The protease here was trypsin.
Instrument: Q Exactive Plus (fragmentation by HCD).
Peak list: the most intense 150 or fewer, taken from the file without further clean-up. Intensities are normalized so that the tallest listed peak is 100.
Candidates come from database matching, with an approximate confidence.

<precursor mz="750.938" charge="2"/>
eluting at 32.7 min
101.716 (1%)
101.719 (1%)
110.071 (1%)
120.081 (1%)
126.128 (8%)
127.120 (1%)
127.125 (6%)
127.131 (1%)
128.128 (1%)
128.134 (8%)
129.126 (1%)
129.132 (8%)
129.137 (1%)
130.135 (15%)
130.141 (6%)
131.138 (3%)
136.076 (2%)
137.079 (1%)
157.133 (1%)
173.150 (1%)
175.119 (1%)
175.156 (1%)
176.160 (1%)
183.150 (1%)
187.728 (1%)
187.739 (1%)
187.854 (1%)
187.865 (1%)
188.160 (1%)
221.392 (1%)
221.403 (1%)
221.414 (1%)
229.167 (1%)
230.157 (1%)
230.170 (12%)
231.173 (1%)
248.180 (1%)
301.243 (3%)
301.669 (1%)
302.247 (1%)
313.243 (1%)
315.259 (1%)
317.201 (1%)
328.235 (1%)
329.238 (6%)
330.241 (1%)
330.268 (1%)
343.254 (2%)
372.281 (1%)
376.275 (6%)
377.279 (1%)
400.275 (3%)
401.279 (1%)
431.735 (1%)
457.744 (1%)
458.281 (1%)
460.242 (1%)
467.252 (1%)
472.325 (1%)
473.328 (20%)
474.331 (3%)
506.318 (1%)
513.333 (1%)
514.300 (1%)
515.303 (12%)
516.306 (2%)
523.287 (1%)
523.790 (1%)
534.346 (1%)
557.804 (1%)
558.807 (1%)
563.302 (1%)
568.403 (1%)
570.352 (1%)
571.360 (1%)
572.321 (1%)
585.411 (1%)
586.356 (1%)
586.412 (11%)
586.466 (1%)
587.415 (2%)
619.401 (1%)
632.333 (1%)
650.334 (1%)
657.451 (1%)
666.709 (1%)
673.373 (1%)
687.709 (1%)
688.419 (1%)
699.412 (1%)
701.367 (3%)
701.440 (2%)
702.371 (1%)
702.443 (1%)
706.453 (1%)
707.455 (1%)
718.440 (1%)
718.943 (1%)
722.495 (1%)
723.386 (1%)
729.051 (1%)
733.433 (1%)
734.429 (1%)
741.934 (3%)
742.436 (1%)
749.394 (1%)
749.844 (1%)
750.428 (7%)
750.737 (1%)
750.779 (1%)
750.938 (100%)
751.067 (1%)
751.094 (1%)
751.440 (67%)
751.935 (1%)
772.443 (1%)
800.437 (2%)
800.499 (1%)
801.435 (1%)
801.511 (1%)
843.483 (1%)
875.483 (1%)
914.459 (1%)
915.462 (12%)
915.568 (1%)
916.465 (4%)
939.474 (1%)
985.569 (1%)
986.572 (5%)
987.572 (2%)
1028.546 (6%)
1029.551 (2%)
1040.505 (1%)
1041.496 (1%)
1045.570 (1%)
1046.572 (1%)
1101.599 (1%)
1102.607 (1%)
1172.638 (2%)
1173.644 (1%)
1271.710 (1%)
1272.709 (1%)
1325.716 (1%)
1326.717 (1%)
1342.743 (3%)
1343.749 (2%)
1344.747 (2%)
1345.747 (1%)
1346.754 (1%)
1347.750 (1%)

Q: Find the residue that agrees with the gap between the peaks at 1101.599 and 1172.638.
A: It works out to 71.039, which fits alanine (A) (residue mass 71.037).

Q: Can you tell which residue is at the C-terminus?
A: K (lysine).

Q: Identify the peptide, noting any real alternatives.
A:
- [TMT6plex]-VADGEVDIPK[TMT6plex] 99%

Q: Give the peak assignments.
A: 376.275 y1, 473.328 y2, 586.412 y3, 701.440 y4, 986.572 y7, 1101.599 y8, 1172.638 y9, 329.238 b1, 400.275 b2, 515.303 b3, 572.321 b4, 701.367 b5, 800.437 b6, 915.462 b7, 1028.546 b8, 568.403 y3-H2O, 301.243 a1, 372.281 a2, 673.373 a5, 772.443 a6, 741.934 prec-H2O^2, 750.938 prec^2, 230.170 intact tag, 126.128 reporter, 127.120 reporter, 127.125 reporter, 127.131 reporter, 128.128 reporter, 128.134 reporter, 129.126 reporter, 129.132 reporter, 129.137 reporter, 130.135 reporter, 130.141 reporter, 131.138 reporter, 231.173 intact tag+i, 302.247 a1+i, 330.241 b1+i, 377.279 y1+i, 401.279 b2+i, 474.331 y2+i, 516.306 b3+i, 587.415 y3+i, 702.371 b5+i, 702.443 y4+i, 742.436 prec-H2O^2+i, 751.440 prec^2+i, 751.935 prec^2+2i, 801.435 b6+i, 916.465 b7+i, 987.572 y7+i, 1029.551 b8+i, 1102.607 y8+i, 1173.644 y9+i